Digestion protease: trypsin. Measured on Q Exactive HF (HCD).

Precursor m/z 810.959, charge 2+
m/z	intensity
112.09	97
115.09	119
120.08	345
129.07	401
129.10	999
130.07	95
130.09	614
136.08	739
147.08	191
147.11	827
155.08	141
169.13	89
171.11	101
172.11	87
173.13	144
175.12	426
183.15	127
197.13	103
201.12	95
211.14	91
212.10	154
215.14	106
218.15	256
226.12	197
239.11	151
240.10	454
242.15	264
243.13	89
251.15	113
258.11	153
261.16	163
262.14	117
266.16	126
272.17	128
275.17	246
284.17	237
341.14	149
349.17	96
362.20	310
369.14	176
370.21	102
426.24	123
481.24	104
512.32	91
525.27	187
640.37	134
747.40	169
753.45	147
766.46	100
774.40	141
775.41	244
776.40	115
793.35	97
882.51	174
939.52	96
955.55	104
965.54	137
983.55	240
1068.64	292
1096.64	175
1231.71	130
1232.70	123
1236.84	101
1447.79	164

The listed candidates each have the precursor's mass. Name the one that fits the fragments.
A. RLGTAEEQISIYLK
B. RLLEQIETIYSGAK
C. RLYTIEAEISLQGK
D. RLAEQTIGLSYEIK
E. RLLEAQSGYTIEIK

B: RLLEQIETIYSGAK.

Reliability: very high
What each peak is: 112.09 is Imm-R-NH3; 129.10 is y1-H2O; 130.09 is y1-NH3; 136.08 is Imm-Y; 147.11 is y1; 201.12 is y2-NH3; 218.15 is y2; 275.17 is y3; 362.20 is y4; 370.21 is y7^2; 512.32 is b4; 525.27 is y5; 640.37 is b5; 753.45 is b6; 882.51 is b7; 955.55 is a8; 965.54 is b8-H2O; 983.55 is b8; 1068.64 is a9; 1096.64 is b9; 1447.79 is y13-NH3